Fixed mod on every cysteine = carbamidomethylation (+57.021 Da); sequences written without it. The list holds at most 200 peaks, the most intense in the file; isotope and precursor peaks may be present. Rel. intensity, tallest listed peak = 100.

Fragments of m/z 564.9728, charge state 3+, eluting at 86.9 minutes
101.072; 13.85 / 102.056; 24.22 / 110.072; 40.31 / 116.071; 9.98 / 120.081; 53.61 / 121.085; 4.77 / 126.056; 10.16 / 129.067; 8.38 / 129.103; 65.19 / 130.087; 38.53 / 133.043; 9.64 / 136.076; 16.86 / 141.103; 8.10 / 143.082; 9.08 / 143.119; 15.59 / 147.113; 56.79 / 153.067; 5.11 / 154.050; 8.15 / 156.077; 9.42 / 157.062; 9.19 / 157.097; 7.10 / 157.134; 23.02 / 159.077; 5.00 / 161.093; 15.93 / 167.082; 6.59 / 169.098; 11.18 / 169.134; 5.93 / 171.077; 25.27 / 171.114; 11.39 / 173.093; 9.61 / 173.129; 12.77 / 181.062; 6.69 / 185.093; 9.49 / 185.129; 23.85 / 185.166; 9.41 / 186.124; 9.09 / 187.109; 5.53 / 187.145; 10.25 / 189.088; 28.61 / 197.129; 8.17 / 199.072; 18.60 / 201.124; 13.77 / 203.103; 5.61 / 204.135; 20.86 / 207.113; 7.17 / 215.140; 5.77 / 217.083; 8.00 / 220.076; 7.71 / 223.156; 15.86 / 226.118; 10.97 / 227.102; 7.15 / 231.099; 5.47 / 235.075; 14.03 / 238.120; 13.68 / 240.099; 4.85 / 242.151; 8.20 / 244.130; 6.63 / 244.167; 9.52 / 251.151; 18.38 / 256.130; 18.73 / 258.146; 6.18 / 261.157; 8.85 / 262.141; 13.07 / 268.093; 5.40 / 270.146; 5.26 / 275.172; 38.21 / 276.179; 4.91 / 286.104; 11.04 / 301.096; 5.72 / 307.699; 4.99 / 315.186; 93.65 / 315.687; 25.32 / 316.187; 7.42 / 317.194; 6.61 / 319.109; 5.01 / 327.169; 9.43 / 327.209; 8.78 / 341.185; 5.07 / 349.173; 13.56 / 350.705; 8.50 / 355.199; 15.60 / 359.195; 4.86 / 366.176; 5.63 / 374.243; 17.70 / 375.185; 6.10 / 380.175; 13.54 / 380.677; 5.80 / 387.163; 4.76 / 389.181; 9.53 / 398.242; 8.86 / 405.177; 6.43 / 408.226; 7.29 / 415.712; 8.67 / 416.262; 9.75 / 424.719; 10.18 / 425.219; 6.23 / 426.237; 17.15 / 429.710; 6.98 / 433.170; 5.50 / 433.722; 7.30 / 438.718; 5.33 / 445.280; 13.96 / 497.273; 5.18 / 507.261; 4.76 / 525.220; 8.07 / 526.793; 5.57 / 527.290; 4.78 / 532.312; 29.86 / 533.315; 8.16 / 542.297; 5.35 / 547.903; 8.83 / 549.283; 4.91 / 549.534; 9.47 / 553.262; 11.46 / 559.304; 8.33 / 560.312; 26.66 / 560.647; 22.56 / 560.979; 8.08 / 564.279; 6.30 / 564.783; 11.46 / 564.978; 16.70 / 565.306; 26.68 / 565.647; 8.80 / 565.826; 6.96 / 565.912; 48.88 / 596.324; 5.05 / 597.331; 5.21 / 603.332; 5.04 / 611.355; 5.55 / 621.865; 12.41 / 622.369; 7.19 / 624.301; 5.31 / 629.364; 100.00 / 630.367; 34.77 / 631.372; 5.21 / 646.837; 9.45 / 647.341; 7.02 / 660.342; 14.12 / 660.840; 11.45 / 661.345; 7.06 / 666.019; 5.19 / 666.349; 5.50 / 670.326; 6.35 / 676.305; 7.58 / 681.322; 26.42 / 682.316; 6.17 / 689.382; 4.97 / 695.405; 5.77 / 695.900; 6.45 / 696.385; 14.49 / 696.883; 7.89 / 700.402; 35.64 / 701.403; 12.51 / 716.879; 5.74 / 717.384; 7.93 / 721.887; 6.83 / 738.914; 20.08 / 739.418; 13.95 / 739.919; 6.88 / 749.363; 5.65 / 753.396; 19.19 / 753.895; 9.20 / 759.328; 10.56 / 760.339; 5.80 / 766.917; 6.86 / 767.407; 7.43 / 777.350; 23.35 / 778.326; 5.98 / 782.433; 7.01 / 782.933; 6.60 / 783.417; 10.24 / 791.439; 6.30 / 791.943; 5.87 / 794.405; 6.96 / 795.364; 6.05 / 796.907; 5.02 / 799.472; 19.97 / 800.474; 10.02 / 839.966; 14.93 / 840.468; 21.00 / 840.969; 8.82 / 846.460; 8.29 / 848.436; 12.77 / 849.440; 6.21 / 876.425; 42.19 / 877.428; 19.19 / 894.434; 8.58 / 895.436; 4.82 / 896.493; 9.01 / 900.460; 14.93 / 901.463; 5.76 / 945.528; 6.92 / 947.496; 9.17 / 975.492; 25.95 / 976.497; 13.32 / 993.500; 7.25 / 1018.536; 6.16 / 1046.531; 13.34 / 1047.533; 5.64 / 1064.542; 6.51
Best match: ESSFSRTVVAPSAVAGK - 0.99
Chemical formula: C73H121N21O25; Matched intensity: 53%; Cleavages seen: 14 of 16; From protein: NADH dehydrogenase [ubiquinone] 1 beta subcomplex subunit 11, mitochondrial (NDUFB11, Q9NX14); Position in protein: 30-46; Organism: Homo sapiens
Identified fragments: 101.072: AG-CO internal, 102.056: a1, 120.081: Imm-F, 121.085: Imm-F iso1, 129.067: AG internal, 129.103: y1-H2O, 130.087: y1-NH3, 141.103: AP-CO internal, 143.119: VA-CO internal, 147.113: y1, 157.097: PS-CO internal, 159.077: SA internal, 167.082: PS-H2O internal, 169.098: AP internal, 171.114: VA internal, 173.129: TV-CO internal, 185.093: PS internal, 186.124: y2-H2O, 187.109: y2-NH3, 189.088: a2, 199.072: b2-H2O, 201.124: TV internal, 204.135: y2, 217.083: b2, 238.120: APS-H2O internal, 242.151: AVA internal, 256.130: APS internal, 258.146: y3-NH3, 275.172: y3, 276.179: y3 iso1, 286.104: b3-H2O, 315.186: y7++, 315.687: y7++ iso1, 316.187: y7++ iso2, 327.169: APSA internal, 350.705: y8++, 355.199: VAPS internal, 374.243: y4, 389.181: b7-H2O++, 426.237: PSAVA internal, 433.170: b4-H2O, 438.718: b8-H2O++, 445.280: y5, 532.312: y6, 533.315: y6 iso1, 611.355: y7-H2O, 621.865: y13++, 622.369: y13++ iso1, 629.364: y7, 630.367: y7 iso1, 631.372: y7 iso2, 660.342: b13++, 660.840: b13++ iso1, 661.345: b13++ iso2, 676.305: b6-H2O, 695.405: y14++, 700.402: y8, 701.403: y8 iso1, 738.914: y15++, 739.418: y15++ iso1, 739.919: y15++ iso2, 777.350: b7-H2O, 782.433: y16++, 782.933: y16++ iso1, 795.364: b7, 799.472: y9, 800.474: y9 iso1, 876.425: b8-H2O, 877.428: b8-H2O iso1, 894.434: b8, 895.436: b8 iso1, 975.492: b9-H2O, 976.497: b9-H2O iso1, 993.500: b9, 1046.531: b10-H2O, 1047.533: b10-H2O iso1, 1064.542: b10

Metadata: Organism of origin: Homo sapiens. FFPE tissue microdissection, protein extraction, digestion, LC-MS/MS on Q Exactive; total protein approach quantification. Sample conditions: material: colorectal tissue, microdissected cells (FFPE); clinical group: cancer. Frag. method: HCD.